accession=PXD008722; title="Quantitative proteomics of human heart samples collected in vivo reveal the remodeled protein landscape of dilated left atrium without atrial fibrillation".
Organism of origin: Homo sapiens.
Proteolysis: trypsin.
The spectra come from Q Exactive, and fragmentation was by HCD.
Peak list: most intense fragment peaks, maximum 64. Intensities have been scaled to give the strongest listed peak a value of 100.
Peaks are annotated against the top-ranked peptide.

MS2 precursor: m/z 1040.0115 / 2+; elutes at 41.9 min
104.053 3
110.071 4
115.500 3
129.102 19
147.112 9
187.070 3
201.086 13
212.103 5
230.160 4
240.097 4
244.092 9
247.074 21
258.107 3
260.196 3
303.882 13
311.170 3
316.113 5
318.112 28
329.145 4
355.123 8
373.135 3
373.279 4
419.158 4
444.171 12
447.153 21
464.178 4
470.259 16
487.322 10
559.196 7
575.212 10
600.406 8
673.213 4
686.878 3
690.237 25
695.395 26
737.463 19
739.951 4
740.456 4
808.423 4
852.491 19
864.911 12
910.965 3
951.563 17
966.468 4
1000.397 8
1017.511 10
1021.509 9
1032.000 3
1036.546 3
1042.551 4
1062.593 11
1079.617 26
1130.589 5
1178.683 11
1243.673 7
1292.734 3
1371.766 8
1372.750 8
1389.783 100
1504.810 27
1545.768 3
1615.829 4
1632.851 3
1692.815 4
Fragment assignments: 147.112 y1 +K | 260.196 y2 +L | 373.279 y3 +L | 487.322 y4 +N | 600.406 y5 +L | 737.463 y6 +H | 852.491 y7 +D | 951.563 y8 +V | 1079.617 y9 +Q | 1178.683 y10 +V | 1292.734 y11 +N | 1389.783 y12 +P | 695.395 y12++ | 1504.810 y13 +D | 1632.851 y14 +Q | 247.074 b2 +MD | 318.112 b3 +A | 447.153 b4 +E | 575.212 b5 +Q | 690.237 b6 +D | 1000.397 b9 +PNV | 129.102 y1-H2O | 1062.593 y9-NH3 | 1371.766 y12-H2O | 1372.750 y12-NH3 | 686.878 y12-NH3++ | 1615.829 y14-NH3 | 808.423 y14-NH3++ | 673.213 b6-NH3 | 419.158 a4 | 187.070 int(DA) | 201.086 int(AE) | 212.103 int(PN) | 240.097 int(EQ-H2O) | 244.092 int(QD) | 258.107 int(EQ) | 311.170 int(PNV) | 316.113 int(DAE) | 329.145 int(AEQ) | 355.123 int(EQD-H2O) | 373.135 int(EQD) | 444.171 int(DAEQ) | 104.053 imm M | 110.071 imm H
Proposed sequence: MDAEQDPNVQVDHLNLLK
Estimated probability: 99%
Mods: none; Precursor error: -0.9 ppm; Cleavages seen: 16 of 17; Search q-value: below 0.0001; Order not fixed by the main ion series: M1-D2